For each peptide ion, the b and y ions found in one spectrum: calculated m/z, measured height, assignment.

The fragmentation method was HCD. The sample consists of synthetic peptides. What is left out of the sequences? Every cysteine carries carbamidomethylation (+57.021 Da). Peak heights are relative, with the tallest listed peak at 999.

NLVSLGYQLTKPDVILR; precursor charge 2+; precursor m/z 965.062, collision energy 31
- 175.119|217 [y1+]
- 228.134|770 [b2+]
- 327.203|493 [b3+]
- 401.287|60 [y3+]
- 414.235|84 [b4+]
- 500.355|505 [y4+]
- 584.340|72 [b6+]
- 673.396|72 [y11++]
- 701.906|277 [y12++]
- 712.435|999 [y6+]
- 758.448|229 [y13++]
- 801.964|614 [y14++]
- 840.530|313 [y7+]
- 851.499|457 [y15++]
- 941.578|782 [y8+]
- 1054.662|457 [y9+]
- 1182.720|493 [y10+]
- 1345.784|265 [y11+]
- 1402.805|951 [y12+]
- 1515.889|180 [y13+]
- 1602.921|470 [y14+]

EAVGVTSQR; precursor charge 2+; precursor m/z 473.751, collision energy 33
- 175.119|80 [y1+]
- 201.087|290 [b2+]
- 300.155|20 [b3+]
- 303.178|30 [y2+]
- 357.177|30 [b4+]
- 390.210|140 [y3+]
- 491.257|699 [y4+]
- 590.326|170 [y5+]
- 647.347|999 [y6+]
- 746.416|260 [y7+]
- 817.453|30 [y8+]

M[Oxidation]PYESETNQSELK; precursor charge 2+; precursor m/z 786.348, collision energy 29
- 147.113|190 [y1+]
- 245.095|340 [b2+]
- 260.197|290 [y2+]
- 389.239|80 [y3+]
- 408.159|300 [b3+]
- 476.271|230 [y4+]
- 537.201|190 [b4+]
- 604.330|110 [y5+]
- 624.233|50 [b5+]
- 664.304|60 [y11++]
- 712.831|350 [y12++]
- 718.373|210 [y6+]
- 753.276|50 [b6+]
- 819.421|430 [y7+]
- 854.324|30 [b7+]
- 948.463|240 [y8+]
- 968.367|20 [b8+]
- 1035.495|999 [y9+]
- 1096.425|20 [b9+]
- 1164.538|629 [y10+]
- 1183.457|10 [b10+]
- 1312.500|30 [b11+]
- 1327.601|410 [y11+]
- 1424.654|180 [y12+]

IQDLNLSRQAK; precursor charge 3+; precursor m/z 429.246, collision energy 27
- 147.113|60 [y1+]
- 218.150|20 [y2+]
- 242.150|100 [b2+]
- 295.174|10 [y5++]
- 346.208|10 [y3+]
- 351.716|30 [y6++]
- 357.177|40 [b3+]
- 408.738|110 [y7++]
- 465.280|220 [y8++]
- 470.764|20 [b8++]
- 502.310|20 [y4+]
- 522.793|999 [y9++]
- 586.823|889 [y10++]
- 589.342|150 [y5+]
- 702.426|90 [y6+]
- 816.469|120 [y7+]
- 929.553|40 [y8+]
- 1044.580|10 [y9+]

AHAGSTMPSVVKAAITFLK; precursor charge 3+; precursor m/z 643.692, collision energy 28
- 147.113|145 [y1+]
- 209.103|781 [b2+]
- 260.197|91 [y2+]
- 280.140|254 [b3+]
- 337.162|36 [b4+]
- 407.265|18 [y3+]
- 446.287|54 [y8++]
- 470.221|36 [b10++]
- 495.821|54 [y9++]
- 508.313|36 [y4+]
- 525.242|36 [b6+]
- 637.398|236 [y12++]
- 656.282|109 [b7+]
- 692.434|91 [y6+]
- 711.382|36 [b15++]
- 761.906|36 [b16++]
- 763.471|236 [y7+]
- 796.958|54 [y15++]
- 825.468|418 [y16++]
- 835.440|54 [b17++]
- 840.367|18 [b9+]
- 860.987|999 [y17++]
- 891.566|145 [y8+]
- 939.435|109 [b10+]
- 990.635|91 [y9+]
- 1038.504|127 [b11+]
- 1273.788|182 [y12+]

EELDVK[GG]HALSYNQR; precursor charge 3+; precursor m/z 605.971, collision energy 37
- 175.119|150 [y1+]
- 259.092|190 [b2+]
- 303.178|40 [y2+]
- 417.220|170 [y3+]
- 494.752|250 [y8++]
- 580.284|220 [y4+]
- 615.821|190 [y9++]
- 665.355|120 [y10++]
- 667.316|859 [y5+]
- 722.868|170 [y11++]
- 779.410|70 [y12++]
- 780.400|689 [y6+]
- 851.437|999 [y7+]
- 988.496|729 [y8+]
- 1230.634|70 [y9+]